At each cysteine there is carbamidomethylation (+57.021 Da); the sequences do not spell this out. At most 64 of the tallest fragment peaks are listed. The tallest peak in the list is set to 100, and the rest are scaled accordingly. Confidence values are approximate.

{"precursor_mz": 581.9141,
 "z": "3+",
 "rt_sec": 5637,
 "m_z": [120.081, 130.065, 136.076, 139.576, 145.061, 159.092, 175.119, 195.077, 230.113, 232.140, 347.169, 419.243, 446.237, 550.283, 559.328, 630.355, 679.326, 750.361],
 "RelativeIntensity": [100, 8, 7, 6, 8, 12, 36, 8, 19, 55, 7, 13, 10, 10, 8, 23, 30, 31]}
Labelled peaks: y_1 175.119 | y_3 419.243 | y_4 550.283 | y_5 679.326 | y_6 750.361 | b_2 145.061 | Imm-F 120.081
Possible identities: {"SGAGGDDATDFAEMLMR": "90%"}
Modified residues: none
Calculated mass: 1742.7240 Da
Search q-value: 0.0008
Neutral mass: 1742.720 Da
Order not shown by the fragments: S1-G2, A3-F11, L15-M16

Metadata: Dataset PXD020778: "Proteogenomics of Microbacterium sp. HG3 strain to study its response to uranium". Material from Microbacterium sp. was analysed. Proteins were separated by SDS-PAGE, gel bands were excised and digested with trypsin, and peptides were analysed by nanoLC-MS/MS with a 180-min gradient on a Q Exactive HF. Conditions of this sample: strain: HG3. Cleavage enzyme: trypsin. Acquisition was done on Q Exactive HF.